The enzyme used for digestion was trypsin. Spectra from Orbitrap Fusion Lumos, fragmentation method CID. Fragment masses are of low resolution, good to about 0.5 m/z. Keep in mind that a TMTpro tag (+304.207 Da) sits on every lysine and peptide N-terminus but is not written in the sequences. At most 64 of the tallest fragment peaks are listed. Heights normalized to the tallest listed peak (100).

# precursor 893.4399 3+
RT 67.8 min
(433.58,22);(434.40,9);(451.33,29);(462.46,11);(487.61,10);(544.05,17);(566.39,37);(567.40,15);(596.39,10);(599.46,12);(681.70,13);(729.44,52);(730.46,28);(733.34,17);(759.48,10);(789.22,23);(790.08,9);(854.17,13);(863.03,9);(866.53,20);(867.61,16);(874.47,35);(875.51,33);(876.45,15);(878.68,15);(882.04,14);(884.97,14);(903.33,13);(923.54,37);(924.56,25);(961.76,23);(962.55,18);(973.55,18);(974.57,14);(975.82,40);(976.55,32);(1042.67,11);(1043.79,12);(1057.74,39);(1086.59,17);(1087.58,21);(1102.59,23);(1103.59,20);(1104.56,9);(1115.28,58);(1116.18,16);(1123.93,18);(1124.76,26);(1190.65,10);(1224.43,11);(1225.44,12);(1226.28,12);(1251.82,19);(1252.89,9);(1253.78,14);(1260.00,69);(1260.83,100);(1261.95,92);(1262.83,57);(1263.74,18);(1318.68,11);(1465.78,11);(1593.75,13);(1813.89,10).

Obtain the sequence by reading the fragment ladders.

The neutral mass calculated from the precursor m/z 893.4399 and charge 3+ is 2677.298 Da.

Here is the y series, read from the C-terminus and starting from water plus a proton (19.018):
y1 451.33: +432.31 = K(+304.21)
y2 566.39: +115.06 = D
y3 729.44: +163.05 = Y
y4 866.53: +137.09 = H
y5 923.54: +57.01 = G
y6 1086.59: +163.05 = Y
Remaining mass between the last y ion and MH+: 1591.72 = residues not identified by this step

From a start of one proton (1.007), the b ions read from the N-terminal end:
b2 596.39: +595.38 = a mass that would fit Q + Y, after taking off the terminal +304.21
b3 759.48: +163.09 = Y
b4 874.47: +114.99 = D
b5 973.55: +99.08 = V
b6 1102.59: +129.04 = E

Across the two ladders, b 1102.59 to the complement of y 1086.59: 490.13 = residues not identified by this step

That gives (595.38 Da)YDVE(490.13 Da)YGHYDK; these steps do not settle the rest.

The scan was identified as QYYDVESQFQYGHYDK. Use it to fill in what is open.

The gap of 595.38 is [TMTpro]-QY, calculated 595.329.
The gap of 490.13 is SQFQ, calculated 490.218.
Peptide mass: 2677.295 Da (calculated).

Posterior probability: 99%
Fragment matches:
y1+ +K: 451.33
y2+ +D: 566.39
y3+ +Y: 729.44
y4+ +H: 866.53
y5+ +G: 923.54
y5++: 462.46
y6+ +Y: 1086.59
y6++: 544.05
y8++ +FQ: 681.70
y10++ +SQ: 789.22
y12++ +VE: 903.33
y15++ +YYD: 1123.93
b2+ +QY: 596.39
b3+ +Y: 759.48
b4+ +D: 874.47
b5+ +V: 973.55
b6+ +E: 1102.59
b9++ +SQF: 733.34
b11++ +QY: 878.68
b13++ +GH: 975.82
y2+ 13C: 567.40
y3+ 13C: 730.46
y5+ 13C: 924.56
b6+ 13C: 1103.59